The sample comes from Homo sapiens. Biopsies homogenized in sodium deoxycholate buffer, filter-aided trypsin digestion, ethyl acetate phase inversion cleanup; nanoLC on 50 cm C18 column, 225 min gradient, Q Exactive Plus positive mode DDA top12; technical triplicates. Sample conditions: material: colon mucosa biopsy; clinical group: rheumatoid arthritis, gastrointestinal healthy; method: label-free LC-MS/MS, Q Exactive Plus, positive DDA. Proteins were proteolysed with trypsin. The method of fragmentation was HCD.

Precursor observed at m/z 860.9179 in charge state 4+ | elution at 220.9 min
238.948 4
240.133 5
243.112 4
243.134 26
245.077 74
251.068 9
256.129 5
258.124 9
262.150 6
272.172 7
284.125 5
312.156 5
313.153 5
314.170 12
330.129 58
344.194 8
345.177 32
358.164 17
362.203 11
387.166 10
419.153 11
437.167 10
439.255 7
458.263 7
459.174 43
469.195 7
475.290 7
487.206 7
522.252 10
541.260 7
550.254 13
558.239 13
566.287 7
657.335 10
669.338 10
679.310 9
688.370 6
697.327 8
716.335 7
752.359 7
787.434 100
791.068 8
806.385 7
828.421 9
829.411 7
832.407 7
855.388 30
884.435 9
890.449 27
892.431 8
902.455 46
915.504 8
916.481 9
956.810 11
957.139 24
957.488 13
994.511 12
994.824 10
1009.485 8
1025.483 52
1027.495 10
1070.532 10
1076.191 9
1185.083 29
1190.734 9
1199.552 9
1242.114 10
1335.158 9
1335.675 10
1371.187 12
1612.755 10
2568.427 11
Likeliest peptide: DVDEIEAWISEKLQTASDESYKDPTNIQSK with an M+1 precursor [0.90]
Modified residues: none; Chemical formula: C148H231N37O57; Bonds covered: 11 of 29; Source protein: Spectrin alpha chain, non-erythrocytic 1 (SPTAN1, Q13813); Precursor neutral mass: 3439.642 Da (M+1 peak)
Assignments: 362.20 -> y3 +QSK; 475.29 -> y4 +I; 787.43 -> y7 +PTN; 902.46 -> y8 +D; 344.19 -> y9 3+ +K; 806.39 -> y14 2+; 892.43 -> y16 2+ +TA; 1185.08 -> y21 2+; 956.81 -> y25 3+; 994.51 -> y26 3+ +I; 330.13 -> b3 +DVD; 459.17 -> b4 +E; 345.18 -> y3-NH3; 458.26 -> y4-NH3; 884.44 -> y8-H2O; 313.15 -> int PTN; 314.17 -> int IEA; 358.16 -> int DEI; 387.17 -> int EAW; 487.21 -> int DEIE; 957.14 -> y25 3+ isotope